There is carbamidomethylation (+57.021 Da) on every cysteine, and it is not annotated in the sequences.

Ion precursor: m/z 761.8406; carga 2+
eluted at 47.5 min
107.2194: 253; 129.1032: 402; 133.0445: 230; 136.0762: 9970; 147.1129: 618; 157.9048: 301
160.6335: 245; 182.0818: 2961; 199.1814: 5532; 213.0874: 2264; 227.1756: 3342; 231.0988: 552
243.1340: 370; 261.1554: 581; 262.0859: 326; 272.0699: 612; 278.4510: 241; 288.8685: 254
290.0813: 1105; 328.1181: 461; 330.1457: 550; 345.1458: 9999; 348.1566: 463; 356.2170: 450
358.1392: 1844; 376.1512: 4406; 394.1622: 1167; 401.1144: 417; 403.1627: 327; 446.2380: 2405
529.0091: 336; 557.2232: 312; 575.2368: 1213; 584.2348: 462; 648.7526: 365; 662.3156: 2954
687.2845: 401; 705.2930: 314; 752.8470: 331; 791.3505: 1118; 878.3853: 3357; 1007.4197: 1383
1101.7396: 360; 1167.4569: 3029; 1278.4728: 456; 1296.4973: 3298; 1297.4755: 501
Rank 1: LLECESESEGQNK
Confidence in the match: 99%
Precursor mass error: +3.2 ppm | Backbone bonds with an ion: 10 of 12 | Source protein: Transport and Golgi organization protein 1 homolog (MIA3, Q5JRA6) | Protein positions: 1414-1426 | Stretches of unproven order: S8-E9, G10-Q11
Fragment annotation:
  129.1032 y1-H2O
  133.0445 imm(C(cam))
  147.1129 y1
  199.1814 a2
  227.1756 b2
  243.1340 LE internal
  261.1554 y2
  262.0859 EC-CO internal
  272.0699 EC-H2O internal
  290.0813 EC internal
  356.2170 b3
  403.1627 LEC internal
  446.2380 y4
  584.2348 y10 2+
  648.7526 y11 2+
  662.3156 y6
  705.2930 y12 2+
  791.3505 y7
  878.3853 y8
  1007.4197 y9
  1167.4569 y10
  1278.4728 y11-H2O
  1296.4973 y11

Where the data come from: Material from Homo sapiens was analysed. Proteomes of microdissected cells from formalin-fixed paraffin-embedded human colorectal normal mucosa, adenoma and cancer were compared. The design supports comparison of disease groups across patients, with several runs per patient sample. Sample details: material: colorectal tissue, microdissected cells (FFPE); clinical group: adenoma. Fragmentation: HCD.